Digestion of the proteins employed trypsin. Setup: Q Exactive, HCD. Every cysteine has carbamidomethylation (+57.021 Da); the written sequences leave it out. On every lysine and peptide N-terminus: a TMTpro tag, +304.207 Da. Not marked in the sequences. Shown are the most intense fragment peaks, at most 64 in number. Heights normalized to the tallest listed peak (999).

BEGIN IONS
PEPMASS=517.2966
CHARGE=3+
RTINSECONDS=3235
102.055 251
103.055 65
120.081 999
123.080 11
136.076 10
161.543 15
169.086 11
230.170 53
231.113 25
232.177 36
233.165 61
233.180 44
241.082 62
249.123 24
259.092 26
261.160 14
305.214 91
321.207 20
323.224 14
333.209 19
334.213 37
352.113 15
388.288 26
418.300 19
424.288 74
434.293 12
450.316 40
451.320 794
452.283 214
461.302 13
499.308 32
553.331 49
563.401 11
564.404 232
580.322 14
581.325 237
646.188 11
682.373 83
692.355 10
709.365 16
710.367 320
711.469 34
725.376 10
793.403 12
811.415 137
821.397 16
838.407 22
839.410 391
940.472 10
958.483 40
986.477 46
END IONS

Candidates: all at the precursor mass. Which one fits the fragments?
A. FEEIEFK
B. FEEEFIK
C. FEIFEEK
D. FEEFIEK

Choice B (FEEEFIK). Matched ions (b and y): 4 for A, 8 for B, 3 for C and 4 for D.

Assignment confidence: very high
What each peak is: 102.055 Imm-E | 120.081 Imm-F | 233.165 int FI-CO | 241.082 int EE-H2O | 259.092 int EE | 261.160 int FI | 305.214 tag ion | 424.288 a1+ | 434.293 y1-NH3+ | 451.320 y1+ | 452.283 b1+ | 553.331 a2+ | 564.404 y2+ | 581.325 b2+ | 682.373 a3+ | 692.355 b3-H2O+ | 710.367 b3+ | 711.469 y3+ | 811.415 a4+ | 821.397 b4-H2O+ | 839.410 b4+ | 958.483 a5+ | 986.477 b5+